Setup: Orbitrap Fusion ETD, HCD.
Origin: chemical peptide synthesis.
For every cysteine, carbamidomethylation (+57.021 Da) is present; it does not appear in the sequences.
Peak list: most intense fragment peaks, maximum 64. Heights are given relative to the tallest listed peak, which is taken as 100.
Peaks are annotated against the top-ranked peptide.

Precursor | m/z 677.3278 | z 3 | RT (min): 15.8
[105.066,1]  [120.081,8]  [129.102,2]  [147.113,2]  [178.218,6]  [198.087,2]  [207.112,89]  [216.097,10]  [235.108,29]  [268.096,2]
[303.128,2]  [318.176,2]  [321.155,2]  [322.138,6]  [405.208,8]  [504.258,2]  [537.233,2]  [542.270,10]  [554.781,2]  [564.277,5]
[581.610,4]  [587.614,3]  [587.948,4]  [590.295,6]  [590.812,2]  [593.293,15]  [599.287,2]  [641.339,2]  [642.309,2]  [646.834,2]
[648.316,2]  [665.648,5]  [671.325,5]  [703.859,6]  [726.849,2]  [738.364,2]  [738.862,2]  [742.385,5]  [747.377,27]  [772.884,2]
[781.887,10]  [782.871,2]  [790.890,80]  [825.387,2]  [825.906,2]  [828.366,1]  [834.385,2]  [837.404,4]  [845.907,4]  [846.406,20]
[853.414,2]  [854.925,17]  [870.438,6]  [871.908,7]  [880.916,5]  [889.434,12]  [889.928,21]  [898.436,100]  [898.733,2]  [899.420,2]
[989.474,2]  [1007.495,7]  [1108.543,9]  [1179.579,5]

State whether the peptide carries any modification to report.
The answer is no.

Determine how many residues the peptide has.
19 amino acid residues.

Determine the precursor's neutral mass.
2028.962 Da [(m/z − 1.00728) × 3].

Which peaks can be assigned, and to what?
147.113 is y_1, 318.176 is y_3, 405.208 is y_4, 542.270 is y_5, 641.339 is y_6, 742.385 is y_7, 870.438 is y_8, 1007.495 is y_9, 504.258 is y_9^2, 1108.543 is y_10, 554.781 is y_10^2, 1179.579 is y_11, 590.295 is y_11^2, 646.834 is y_12^2, 703.859 is y_13^2, 747.377 is y_14^2, 790.890 is y_15^2, 854.925 is y_16^2, 898.436 is y_17^2, 599.287 is y_17^3, 648.316 is y_18^3, 235.108 is b_2, 322.138 is b_3, 537.233 is b_5, 129.102 is y_1-H2O, 853.414 is y_8-NH3, 989.474 is y_9-H2O, 738.364 is y_14-H2O^2, 738.862 is y_14-NH3^2, 781.887 is y_15-H2O^2, 845.907 is y_16-H2O^2, 846.406 is y_16-NH3^2, 889.434 is y_17-H2O^2, 889.928 is y_17-NH3^2, 207.112 is a_2, 671.325 is precursor-H2O^3, 198.087 is internal SQ-H2O, 216.097 is internal SQ, 303.128 is internal SQS, 120.081 is imm. F

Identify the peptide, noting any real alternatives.
SFSQSSNLATHQTVHSGNK
Match confidence: 0.99